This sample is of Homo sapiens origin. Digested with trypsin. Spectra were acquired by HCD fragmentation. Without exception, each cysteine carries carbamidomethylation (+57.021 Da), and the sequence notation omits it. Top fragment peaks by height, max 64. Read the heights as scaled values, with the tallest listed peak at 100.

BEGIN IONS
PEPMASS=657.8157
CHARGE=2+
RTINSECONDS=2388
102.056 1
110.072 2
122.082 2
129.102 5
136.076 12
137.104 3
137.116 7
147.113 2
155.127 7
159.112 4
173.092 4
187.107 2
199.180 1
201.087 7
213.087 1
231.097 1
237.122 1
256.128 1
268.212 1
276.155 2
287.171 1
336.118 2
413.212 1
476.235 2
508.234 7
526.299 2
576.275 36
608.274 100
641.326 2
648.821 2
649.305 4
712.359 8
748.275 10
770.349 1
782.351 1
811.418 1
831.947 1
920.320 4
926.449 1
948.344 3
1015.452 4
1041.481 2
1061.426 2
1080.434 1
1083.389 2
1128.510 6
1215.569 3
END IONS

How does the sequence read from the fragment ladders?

From precursor m/z 657.8157 and charge 2+, the neutral mass comes to 1313.617 Da.

y series, C-terminal residue first, counted from water plus a proton (19.018):
y1 147.113: +128.095 = K
y2 276.155: +129.042 = E
y3 413.212: +137.057 = H
y4 526.299: +113.087 = L/I
y5 641.326: +115.027 = D
y6 712.359: +71.033 = A
y7 811.418: +99.059 = V
y8 926.449: +115.031 = a mass that would fit D
y9 1041.481: +115.032 = D
y10 1128.510: +87.029 = S
Whole peptide (MH+) minus the last y ion: 186.11 = maybe S + V; order not shown

What the steps support is [186.11]SD[115.031]VADLHEK; they leave the rest open. L is written for L/I.

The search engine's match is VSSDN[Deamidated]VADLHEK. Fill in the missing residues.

186.11: VS, 186.100 by calculation
115.031: N[Deamidated], 115.027 by calculation
The whole peptide comes to 1313.610 Da, against 1313.617 measured.

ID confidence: 0.99
Identified fragments: 102.06 (immonium E), 110.07 (immonium H), 129.10 (y1-H2O), 147.11 (y1), 159.11 (a2), 187.11 (b2), 256.13 (b3-H2O), 276.16 (y2), 413.21 (y3), 526.30 (y4), 608.27 (y11²⁺), 641.33 (y5), 649.31 (precursor-NH3²⁺), 712.36 (y6), 811.42 (y7), 926.45 (y8), 1041.48 (y9), 1128.51 (y10)